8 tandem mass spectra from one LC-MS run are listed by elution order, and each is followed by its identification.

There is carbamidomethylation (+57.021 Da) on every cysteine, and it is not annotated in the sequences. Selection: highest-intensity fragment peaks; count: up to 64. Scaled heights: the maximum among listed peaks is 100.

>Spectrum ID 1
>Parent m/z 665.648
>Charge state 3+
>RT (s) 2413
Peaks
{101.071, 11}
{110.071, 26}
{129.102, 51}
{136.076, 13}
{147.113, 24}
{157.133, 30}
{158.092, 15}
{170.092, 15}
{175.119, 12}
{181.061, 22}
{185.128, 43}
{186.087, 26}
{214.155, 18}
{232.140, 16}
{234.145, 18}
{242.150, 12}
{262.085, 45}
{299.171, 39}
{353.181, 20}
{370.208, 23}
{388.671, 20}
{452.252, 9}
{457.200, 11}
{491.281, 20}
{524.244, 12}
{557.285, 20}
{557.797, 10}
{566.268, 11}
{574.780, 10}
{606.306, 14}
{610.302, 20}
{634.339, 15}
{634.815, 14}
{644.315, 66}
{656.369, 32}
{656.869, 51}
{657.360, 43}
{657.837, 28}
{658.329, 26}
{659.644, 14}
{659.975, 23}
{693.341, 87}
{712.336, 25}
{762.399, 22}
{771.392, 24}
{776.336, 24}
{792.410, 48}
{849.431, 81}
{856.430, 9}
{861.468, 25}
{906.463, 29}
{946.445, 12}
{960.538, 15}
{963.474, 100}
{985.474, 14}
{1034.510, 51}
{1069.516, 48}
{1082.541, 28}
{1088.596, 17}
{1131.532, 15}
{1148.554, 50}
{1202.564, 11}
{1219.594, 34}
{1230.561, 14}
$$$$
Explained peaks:
  110.071 imm(H)
  158.092 y1-NH3
  175.119 y1
  232.140 y2
  388.671 y8 2+
  457.200 y9 2+
  610.302 b11 2+
  644.315 precursor-CH4SO 3+
  659.644 precursor-H2O 3+
  659.975 precursor-NH3 3+
  712.336 y8-CH4SO
  771.392 b7
  776.336 y8
  1082.541 b10
  1202.564 b11-NH3
  1219.594 b11
Best candidate: NRGVVMNPVDHPM(+15.99)GGGEGR
Chance of being right: 0.90

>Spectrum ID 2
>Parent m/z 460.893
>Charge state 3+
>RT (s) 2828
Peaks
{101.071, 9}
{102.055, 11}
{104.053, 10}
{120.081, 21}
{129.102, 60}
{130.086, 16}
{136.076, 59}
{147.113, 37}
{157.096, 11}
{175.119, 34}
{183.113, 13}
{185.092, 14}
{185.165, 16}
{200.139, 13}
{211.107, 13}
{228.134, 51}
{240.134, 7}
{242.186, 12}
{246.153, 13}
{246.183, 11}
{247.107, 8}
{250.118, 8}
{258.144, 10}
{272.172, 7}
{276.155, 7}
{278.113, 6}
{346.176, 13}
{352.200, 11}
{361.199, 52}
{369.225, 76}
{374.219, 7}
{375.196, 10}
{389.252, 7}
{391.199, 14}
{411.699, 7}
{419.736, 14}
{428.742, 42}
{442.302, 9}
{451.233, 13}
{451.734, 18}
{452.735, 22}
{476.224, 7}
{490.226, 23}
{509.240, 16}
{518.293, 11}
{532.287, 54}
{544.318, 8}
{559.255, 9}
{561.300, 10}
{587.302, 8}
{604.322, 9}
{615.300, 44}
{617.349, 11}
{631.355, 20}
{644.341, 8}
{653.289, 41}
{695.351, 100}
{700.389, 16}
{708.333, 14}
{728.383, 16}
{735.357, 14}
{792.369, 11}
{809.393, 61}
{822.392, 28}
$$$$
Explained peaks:
  102.055 imm(E)
  136.076 imm(Y)
  175.119 y1
  246.153 y2
  375.196 y3
  490.226 y4
  559.255 b10-H2O 2+
  587.302 a6
  615.300 b6
  653.289 y5
  700.389 a7
  728.383 b7
Best candidate: RAWSGGIYDEAR
Chance of being right: 0.99
Likely also present: INYYPPR [z=2] - b2 228.134, y2 272.172, y3 369.225, b3 391.199, y4 532.287, y5 695.351, y6 809.393

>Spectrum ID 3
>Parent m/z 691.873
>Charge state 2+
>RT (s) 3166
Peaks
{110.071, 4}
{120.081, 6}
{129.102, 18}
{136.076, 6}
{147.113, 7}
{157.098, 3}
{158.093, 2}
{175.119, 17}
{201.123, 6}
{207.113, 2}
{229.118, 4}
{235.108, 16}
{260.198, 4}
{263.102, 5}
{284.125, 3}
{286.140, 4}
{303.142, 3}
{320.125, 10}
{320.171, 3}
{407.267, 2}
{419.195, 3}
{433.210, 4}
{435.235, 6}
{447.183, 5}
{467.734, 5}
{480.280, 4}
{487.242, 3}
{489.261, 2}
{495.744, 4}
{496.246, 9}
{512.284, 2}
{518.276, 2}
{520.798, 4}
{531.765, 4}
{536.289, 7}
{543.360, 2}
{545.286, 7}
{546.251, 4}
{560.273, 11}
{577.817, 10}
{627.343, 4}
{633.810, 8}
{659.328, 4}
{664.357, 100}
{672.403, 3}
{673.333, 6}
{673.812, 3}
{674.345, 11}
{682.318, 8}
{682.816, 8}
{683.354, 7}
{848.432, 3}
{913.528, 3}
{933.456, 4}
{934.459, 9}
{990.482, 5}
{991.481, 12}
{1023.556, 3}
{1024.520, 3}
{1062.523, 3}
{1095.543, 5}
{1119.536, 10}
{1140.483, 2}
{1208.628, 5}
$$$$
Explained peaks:
  158.093 y1-NH3
  175.119 y1
  201.123 a2
  229.118 b2
  512.284 y9-NH3 2+
  520.798 y9 2+
  543.360 y5
  577.817 y10 2+
  672.403 y6
  683.354 precursor-NH3 2+
  1023.556 y9-NH3
  1095.543 b10
  1208.628 b11
Best candidate: VENPRDELAAIR
Chance of being right: 0.99
Likely also present: DFGAGPYHTPYR [z=2] - b2 263.102, b3 320.125, y3 435.235, y7 933.456, y8 990.482

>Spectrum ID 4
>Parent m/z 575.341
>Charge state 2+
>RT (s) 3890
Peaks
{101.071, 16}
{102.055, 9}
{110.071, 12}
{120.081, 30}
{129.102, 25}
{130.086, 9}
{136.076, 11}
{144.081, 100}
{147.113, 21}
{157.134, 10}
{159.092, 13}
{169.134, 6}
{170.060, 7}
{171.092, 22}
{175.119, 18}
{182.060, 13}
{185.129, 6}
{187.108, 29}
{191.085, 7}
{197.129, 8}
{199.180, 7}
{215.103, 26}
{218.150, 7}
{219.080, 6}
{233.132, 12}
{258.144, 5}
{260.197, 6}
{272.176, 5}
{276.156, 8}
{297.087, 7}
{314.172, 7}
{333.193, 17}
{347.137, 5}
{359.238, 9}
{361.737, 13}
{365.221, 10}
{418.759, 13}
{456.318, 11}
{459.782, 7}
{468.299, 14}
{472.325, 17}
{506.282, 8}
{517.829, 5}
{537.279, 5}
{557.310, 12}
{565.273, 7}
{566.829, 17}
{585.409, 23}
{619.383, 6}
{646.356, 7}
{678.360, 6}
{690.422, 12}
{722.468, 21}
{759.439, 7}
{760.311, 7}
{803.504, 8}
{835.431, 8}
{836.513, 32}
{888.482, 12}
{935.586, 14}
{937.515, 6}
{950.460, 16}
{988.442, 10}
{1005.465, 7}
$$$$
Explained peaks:
  110.071 imm(H)
  175.119 y1
  187.108 a2
  215.103 b2
  314.172 b3
  359.238 y3
  361.737 y6 2+
  418.759 y7 2+
  459.782 y8-NH3 2+
  468.299 y8 2+
  472.325 y4
  517.829 y9 2+
  537.279 a5
  565.273 b5
  566.829 precursor-NH3 2+
  585.409 y5
  678.360 b6
  722.468 y6
  836.513 y7
  935.586 y8
Best candidate: DVVNHLIAIR
Chance of being right: 0.99
Likely also present: M(+15.99)AQIAYPVIK [z=2] - y1 147.113, b2 219.080, y2 260.197, b3 347.137, y4 456.318, y5 619.383, y6 690.422, y7 803.504

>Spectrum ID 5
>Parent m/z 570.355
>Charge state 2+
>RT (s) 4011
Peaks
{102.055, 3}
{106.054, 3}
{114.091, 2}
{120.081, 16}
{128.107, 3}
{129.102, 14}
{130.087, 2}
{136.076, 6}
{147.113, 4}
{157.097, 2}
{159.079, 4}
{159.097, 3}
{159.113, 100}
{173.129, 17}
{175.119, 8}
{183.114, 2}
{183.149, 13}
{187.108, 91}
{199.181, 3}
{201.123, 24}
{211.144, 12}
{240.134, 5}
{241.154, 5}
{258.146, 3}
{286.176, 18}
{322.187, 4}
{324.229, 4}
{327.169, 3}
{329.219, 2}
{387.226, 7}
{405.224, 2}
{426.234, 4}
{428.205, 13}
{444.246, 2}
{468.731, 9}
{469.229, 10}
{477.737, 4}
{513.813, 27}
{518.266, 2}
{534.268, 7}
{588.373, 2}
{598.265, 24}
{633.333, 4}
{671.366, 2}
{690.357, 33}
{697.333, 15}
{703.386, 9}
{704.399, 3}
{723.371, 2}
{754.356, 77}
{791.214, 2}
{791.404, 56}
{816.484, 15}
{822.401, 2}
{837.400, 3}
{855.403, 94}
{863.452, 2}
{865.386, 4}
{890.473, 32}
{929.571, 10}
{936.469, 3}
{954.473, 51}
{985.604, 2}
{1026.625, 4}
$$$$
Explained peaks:
  102.055 imm(E)
  129.102 y1-H2O
  130.087 y1-NH3
  147.113 y1
  183.149 a2
  211.144 b2
  258.146 y2-H2O
  286.176 y5-NH3 2+
  324.229 b3
  387.226 y3-NH3
  513.813 y9 2+
  588.373 y5
  816.484 y7
  929.571 y8
  1026.625 y9
Best candidate: LPILDAIKEK
Chance of being right: 0.90
Likely also present: SVVTGVEM(+15.99)FR [z=2] - y1 175.119, b2 187.108, y2 322.187, b5 444.246, y4 598.265, y5 697.333, y6 754.356, y7 855.403, y8 954.473

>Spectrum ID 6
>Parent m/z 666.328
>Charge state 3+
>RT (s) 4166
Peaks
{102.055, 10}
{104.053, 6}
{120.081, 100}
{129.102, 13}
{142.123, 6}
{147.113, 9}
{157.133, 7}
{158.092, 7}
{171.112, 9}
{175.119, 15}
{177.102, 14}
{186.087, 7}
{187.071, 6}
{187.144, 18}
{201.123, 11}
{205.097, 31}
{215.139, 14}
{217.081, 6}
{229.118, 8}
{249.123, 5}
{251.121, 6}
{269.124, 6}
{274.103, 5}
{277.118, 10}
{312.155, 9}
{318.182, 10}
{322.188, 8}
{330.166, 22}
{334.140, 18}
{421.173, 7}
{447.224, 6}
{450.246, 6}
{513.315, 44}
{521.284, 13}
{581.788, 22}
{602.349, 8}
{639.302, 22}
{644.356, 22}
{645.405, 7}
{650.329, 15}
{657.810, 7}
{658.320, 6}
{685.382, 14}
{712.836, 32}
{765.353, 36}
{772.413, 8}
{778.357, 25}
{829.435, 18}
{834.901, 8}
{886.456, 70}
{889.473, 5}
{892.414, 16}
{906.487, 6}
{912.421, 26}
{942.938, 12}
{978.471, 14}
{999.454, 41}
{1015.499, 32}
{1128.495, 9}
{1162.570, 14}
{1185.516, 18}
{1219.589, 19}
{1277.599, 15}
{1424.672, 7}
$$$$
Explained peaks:
  102.055 imm(E)
  104.053 imm(M)
  120.081 imm(F)
  129.102 y1-H2O
  147.113 y1
  187.144 a2
  215.139 b2
  274.103 int(GTD)
  312.155 b3-H2O
  330.166 b3
  581.788 y10 2+
  645.405 y5
  889.473 y7
  1162.570 y10
Best candidate: ITDIMFNGTDEDLRQTK
Chance of being right: 0.90
Likely also present: FGESFDEAQFR [z=2] - y1 175.119, b2 205.097, y2 322.188, b3 334.140, b4 421.173, y3 450.246, y4 521.284, y5 650.329, y6 765.353, y7 912.421, y8 999.454, y9 1128.495, y10 1185.516

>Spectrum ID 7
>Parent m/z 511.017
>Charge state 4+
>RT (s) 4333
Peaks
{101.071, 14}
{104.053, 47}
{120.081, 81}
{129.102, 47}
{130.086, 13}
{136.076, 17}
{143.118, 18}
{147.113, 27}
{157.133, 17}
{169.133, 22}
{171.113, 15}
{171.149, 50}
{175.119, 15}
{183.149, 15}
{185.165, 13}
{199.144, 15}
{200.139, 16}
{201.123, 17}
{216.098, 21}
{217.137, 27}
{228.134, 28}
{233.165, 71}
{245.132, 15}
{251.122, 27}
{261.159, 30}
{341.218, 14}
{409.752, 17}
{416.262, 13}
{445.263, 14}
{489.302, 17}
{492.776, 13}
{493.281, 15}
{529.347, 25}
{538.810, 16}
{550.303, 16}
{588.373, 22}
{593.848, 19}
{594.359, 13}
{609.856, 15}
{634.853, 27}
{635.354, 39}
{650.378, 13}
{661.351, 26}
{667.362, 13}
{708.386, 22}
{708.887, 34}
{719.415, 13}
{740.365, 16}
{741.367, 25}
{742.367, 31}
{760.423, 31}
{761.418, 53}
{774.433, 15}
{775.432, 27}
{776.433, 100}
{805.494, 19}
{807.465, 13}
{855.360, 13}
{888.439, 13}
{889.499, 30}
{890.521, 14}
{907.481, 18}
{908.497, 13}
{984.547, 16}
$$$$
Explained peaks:
  104.053 imm(M)
  129.102 y1-H2O
  130.086 y1-NH3
  147.113 y1
  171.149 a2
  199.144 b2
  445.263 y8 2+
  489.302 y4
  588.373 y5
  593.848 y11 2+
  719.415 y6
  776.433 y7
  855.360 b7
Best candidate: VVEHECTPSILGMVDKVK
Chance of being right: 0.90

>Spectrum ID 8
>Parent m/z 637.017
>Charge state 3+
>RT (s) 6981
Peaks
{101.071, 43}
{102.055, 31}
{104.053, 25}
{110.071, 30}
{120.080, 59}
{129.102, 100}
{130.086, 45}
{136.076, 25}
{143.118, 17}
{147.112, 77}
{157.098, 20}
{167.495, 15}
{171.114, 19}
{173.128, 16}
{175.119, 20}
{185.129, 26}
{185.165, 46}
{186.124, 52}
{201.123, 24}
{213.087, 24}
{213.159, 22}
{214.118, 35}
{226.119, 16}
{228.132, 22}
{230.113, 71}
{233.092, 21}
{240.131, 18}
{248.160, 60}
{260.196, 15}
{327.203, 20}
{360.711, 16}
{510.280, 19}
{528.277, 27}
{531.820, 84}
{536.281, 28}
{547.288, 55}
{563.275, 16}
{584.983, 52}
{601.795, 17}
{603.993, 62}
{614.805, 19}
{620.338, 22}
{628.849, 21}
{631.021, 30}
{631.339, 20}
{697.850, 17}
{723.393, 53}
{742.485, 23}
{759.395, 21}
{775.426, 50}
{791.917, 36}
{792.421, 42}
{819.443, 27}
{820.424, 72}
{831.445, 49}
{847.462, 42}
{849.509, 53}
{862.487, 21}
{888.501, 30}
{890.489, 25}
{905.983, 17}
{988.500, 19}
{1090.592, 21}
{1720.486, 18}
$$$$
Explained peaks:
  102.055 imm(E)
  104.053 imm(M)
  110.071 imm(H)
  129.102 a2
  130.086 y1-NH3
  147.112 y1
  157.098 b2
  228.132 int(GIG)
  248.160 y2
  327.203 b4
  510.280 y8 2+
  528.277 int(LREE)
  547.288 y15 3+
  584.983 y16 3+
  603.993 y17 3+
  628.849 y11-H2O 2+
  631.021 precursor-H2O 3+
  631.339 precursor-NH3 3+
  723.393 y13 2+
  775.426 y6
  791.917 y14 2+
  792.421 y14 2+ 13C
  819.443 b9
  820.424 y15 2+
  831.445 b16 2+
  862.487 a10
  888.501 y7
  890.489 b10
  1090.592 y9
Best candidate: VGIGHGNLAAMLLREETK
Chance of being right: 0.99

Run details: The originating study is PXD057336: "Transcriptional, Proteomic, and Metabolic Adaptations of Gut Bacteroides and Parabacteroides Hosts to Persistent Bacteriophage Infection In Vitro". Protease for the digest: trypsin. Data were collected with HCD fragmentation on Orbitrap Exploris 480.